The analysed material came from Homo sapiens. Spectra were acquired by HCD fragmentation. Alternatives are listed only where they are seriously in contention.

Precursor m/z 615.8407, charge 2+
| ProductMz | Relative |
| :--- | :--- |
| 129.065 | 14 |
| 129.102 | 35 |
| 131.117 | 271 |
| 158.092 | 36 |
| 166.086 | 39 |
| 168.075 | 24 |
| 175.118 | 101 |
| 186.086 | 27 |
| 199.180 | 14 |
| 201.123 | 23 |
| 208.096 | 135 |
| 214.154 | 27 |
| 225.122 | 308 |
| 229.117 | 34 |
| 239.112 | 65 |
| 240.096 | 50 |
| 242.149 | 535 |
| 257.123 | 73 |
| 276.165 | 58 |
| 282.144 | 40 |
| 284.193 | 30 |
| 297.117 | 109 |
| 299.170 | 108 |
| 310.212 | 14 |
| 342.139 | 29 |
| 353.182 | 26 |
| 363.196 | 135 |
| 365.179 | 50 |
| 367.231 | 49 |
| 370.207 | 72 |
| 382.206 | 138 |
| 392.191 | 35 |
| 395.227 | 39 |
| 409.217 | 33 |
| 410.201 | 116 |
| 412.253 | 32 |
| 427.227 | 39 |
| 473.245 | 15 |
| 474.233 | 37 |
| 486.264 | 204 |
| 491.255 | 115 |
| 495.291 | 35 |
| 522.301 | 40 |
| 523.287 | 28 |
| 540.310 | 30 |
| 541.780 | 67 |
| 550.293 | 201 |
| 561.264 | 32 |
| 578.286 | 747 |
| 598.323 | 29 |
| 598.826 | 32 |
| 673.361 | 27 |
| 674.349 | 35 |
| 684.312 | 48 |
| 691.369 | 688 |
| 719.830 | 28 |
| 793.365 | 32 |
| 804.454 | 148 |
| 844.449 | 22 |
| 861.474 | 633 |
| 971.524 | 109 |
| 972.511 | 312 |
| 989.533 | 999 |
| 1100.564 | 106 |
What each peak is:
mz,ion
175.118,y_1 +R
276.165,y_2 +T
363.196,y_3 +S
491.255,y_4 +Q
578.286,y_5 +S
691.369,y_6 +L
804.454,y_7 +L
861.474,y_8 +G
989.533,y_9 +Q
242.149,b_2 +IQ
370.207,b_3 +Q
427.227,b_4 +G
540.310,b_5 +L
158.092,y_1-NH3
473.245,y_4-H2O
474.233,y_4-NH3
561.264,y_5-NH3
673.361,y_6-H2O
674.349,y_6-NH3
844.449,y_8-NH3
971.524,y_9-H2O
972.511,y_9-NH3
486.264,y_9-H2O++
1100.564,y_10-NH3
550.293,y_10-H2O++
225.122,b_2-NH3
353.182,b_3-NH3
409.217,b_4-H2O
410.201,b_4-NH3
522.301,b_5-H2O
523.287,b_5-NH3
214.154,a_2
186.086,int. QG
201.123,int. LS
257.123,int. QQ
284.193,int. GLL
299.170,int. QGL
412.253,int. QGLL
Peptide matches:
  IQQGLLSQSTR: 99%
Modifications: none; Chemical formula: C51H91N17O18; Monoisotopic mass: 1229.6728 Da; Backbone bonds with an ion: 9 of 10; Source protein: Polymerase delta-interacting protein 3 (POLDIP3, Q9BY77); Position in protein: 36-46; Protein's organism: Homo sapiens; Order not shown by the fragments: I1-Q2